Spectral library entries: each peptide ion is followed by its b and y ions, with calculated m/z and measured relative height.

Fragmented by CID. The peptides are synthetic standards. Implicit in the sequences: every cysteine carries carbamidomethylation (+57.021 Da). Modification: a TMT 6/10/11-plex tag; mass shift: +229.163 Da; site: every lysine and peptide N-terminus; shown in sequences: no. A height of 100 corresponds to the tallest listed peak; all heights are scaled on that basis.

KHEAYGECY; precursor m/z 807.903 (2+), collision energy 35
[342.112, 8] = y(2)
[462.787, 30] = b(4)++
[528.176, 1] = y(4)
[544.319, 45] = b(5)++
[572.829, 24] = b(6)++
[587.428, 22] = b(1)
[637.351, 100] = b(7)++
[691.239, 6] = y(5)
[717.366, 44] = b(8)++
[724.487, 15] = b(2)
[762.276, 12] = y(6)
[853.530, 20] = b(3)
[891.319, 1] = y(7)
[924.567, 17] = b(4)
[1028.378, 13] = y(8)
[1087.630, 7] = b(5)
[1144.651, 4] = b(6)
[1273.694, 9] = b(7)

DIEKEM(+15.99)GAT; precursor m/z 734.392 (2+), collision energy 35
[248.124, 8] = y(3)
[345.197, 25] = b(1)
[441.234, 2] = y(6)++
[458.281, 10] = b(2)
[472.794, 14] = b(4)++
[505.755, 18] = y(7)++
[524.202, 6] = y(5)
[537.316, 57] = b(5)++
[562.297, 12] = y(8)++
[587.324, 40] = b(3)
[610.833, 34] = b(6)++
[639.344, 31] = b(7)++
[674.863, 100] = b(8)++
[881.460, 19] = y(6)
[944.582, 6] = b(4)
[1010.503, 7] = y(7)
[1073.624, 9] = b(5)
[1123.587, 15] = y(8)
[1220.660, 4] = b(6)

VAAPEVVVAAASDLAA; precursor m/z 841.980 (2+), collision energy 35
[547.272, 11] = y(6)
[689.346, 11] = y(8)
[788.415, 56] = y(9)
[796.477, 100] = b(6)
[895.545, 33] = b(7)
[994.613, 44] = b(8)
[1065.651, 22] = b(9)
[1136.688, 44] = b(10)
[1354.721, 11] = y(15)

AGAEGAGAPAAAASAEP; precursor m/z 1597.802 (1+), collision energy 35
[558.308, 6] = b(4)
[615.330, 6] = b(5)
[616.294, 1] = y(7)
[686.367, 12] = b(6)
[743.389, 22] = b(7)
[784.384, 2] = y(9)
[814.426, 47] = b(8)
[911.478, 2] = b(9)
[982.516, 17] = b(10)
[1053.553, 26] = b(11)
[1124.590, 24] = b(12)
[1195.627, 19] = b(13)
[1282.659, 12] = b(14)
[1297.602, 1] = y(16)
[1353.696, 18] = b(15)
[1482.739, 100] = b(16)

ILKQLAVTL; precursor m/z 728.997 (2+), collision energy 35
[343.254, 3] = b(1)
[456.338, 2] = b(2)
[471.331, 12] = b(4)++
[527.873, 28] = b(5)++
[563.392, 86] = b(6)++
[612.926, 100] = b(7)++
[663.450, 46] = b(8)++
[813.596, 2] = b(3)
[941.655, 2] = b(4)
[1001.656, 3] = y(7)
[1054.739, 2] = b(5)
[1114.740, 4] = y(8)
[1125.776, 2] = b(6)
[1224.844, 2] = b(7)

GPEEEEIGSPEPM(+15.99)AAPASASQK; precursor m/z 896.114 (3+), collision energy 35
[376.276, 9] = y(1)
[459.266, 21] = y(7)++
[494.785, 3] = y(8)++
[504.334, 5] = y(2)
[591.366, 17] = y(3)
[642.330, 2] = b(4)
[652.348, 84] = y(11)++
[662.403, 8] = y(4)
[716.869, 2] = y(12)++
[749.435, 13] = y(5)
[765.395, 69] = y(13)++
[771.372, 4] = b(5)
[808.911, 10] = y(14)++
[820.473, 2] = y(6)
[837.422, 27] = y(15)++
[900.415, 4] = b(6)
[917.525, 100] = y(7)
[988.562, 12] = y(8)
[1013.499, 39] = b(7)
[1059.600, 3] = y(9)
[1070.520, 9] = b(8)
[1157.552, 47] = b(9)
[1303.688, 8] = y(11)
[1383.648, 42] = b(11)
[1432.730, 1] = y(12)
[1529.783, 1] = y(13)
[1698.773, 1] = b(14)
[1769.810, 9] = b(15)

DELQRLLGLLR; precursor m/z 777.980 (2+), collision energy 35
[436.245, 7] = b(5)++
[484.822, 7] = y(8)++
[549.329, 7] = b(7)++
[587.324, 27] = b(3)
[605.885, 13] = y(10)++
[634.382, 47] = b(9)++
[684.477, 60] = y(6)
[690.924, 73] = b(10)++
[715.382, 27] = b(4)
[840.578, 7] = y(7)
[871.484, 27] = b(5)
[968.636, 13] = y(8)
[984.568, 7] = b(6)
[1081.720, 27] = y(9)
[1097.652, 13] = b(7)
[1154.673, 20] = b(8)
[1210.763, 33] = y(10)
[1267.757, 20] = b(9)
[1380.841, 100] = b(10)